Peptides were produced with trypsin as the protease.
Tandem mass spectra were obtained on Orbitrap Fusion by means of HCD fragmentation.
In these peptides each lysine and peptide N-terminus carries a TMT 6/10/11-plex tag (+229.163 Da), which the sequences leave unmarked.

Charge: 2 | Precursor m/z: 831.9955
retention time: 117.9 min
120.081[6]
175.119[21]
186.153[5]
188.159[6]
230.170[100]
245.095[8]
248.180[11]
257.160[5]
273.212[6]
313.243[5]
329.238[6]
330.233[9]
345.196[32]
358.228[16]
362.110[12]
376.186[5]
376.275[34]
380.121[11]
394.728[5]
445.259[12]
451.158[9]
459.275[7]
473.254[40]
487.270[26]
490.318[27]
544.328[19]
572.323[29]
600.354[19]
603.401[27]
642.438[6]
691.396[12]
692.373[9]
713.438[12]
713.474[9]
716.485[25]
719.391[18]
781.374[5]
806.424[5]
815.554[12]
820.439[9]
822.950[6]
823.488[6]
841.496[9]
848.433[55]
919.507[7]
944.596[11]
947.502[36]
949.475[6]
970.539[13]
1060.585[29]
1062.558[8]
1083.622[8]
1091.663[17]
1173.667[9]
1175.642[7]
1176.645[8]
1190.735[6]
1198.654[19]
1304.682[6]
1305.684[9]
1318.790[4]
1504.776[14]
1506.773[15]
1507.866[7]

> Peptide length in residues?
Residue count: 10.

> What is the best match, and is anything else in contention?
DQVFEVLLNK [almost certain]

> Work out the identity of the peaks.
376.275 y1, 490.318 y2, 603.401 y3, 716.485 y4, 815.554 y5, 944.596 y6, 1091.663 y7, 1190.735 y8, 1318.790 y9, 345.196 b1, 473.254 b2, 572.323 b3, 719.391 b4, 848.433 b5, 947.502 b6, 1060.585 b7, 1173.667 b8, 445.259 a2, 544.328 a3, 691.396 a4, 820.439 a5, 919.507 a6, 823.488 precursor-17(2+), 376.186 int. VFE, 120.081 immonium F, 230.170 intact tag
Likely co-fragmented peptide: QEIIQELSSMVR [z=2] - 175.119 y1, 487.270 b2, 600.354 b3, 692.373 y6, 713.438 b4, 841.496 b5, 949.475 y8, 970.539 b6, 1062.558 y9, 1083.622 b7, 1175.642 y10, 1304.682 y11